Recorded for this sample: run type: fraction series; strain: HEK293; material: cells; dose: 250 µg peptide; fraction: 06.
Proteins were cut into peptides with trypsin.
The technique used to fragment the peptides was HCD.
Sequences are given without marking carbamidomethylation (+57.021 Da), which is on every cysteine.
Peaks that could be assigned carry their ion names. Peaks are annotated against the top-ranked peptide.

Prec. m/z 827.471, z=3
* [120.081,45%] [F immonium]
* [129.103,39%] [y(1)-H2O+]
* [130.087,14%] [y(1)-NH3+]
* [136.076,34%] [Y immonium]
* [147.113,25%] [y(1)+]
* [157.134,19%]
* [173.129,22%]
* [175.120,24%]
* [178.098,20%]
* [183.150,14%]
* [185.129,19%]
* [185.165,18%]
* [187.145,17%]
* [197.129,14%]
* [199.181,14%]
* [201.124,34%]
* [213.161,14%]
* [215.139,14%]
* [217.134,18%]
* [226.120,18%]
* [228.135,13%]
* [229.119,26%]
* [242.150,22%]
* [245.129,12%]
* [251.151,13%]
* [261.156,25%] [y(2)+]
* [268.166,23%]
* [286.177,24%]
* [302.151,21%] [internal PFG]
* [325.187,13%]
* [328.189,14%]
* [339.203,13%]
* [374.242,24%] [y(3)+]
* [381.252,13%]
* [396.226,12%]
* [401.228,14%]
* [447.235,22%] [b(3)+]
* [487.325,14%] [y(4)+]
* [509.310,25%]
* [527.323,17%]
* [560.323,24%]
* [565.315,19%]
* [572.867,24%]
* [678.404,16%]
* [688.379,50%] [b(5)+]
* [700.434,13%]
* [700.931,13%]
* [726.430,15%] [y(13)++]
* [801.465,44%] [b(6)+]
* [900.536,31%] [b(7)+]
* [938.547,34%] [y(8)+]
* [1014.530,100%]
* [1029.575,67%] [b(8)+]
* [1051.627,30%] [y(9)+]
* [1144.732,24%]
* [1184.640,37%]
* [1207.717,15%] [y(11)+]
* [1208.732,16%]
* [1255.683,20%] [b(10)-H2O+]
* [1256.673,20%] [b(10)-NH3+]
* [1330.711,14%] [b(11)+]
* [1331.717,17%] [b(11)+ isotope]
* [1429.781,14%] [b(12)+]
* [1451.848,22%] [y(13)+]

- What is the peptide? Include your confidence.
  * (ac)-YQLLQLVEPFGVISNHLILNK 99%

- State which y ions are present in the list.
  y1, y2, y3, y4, y8, y9, y11 and y13.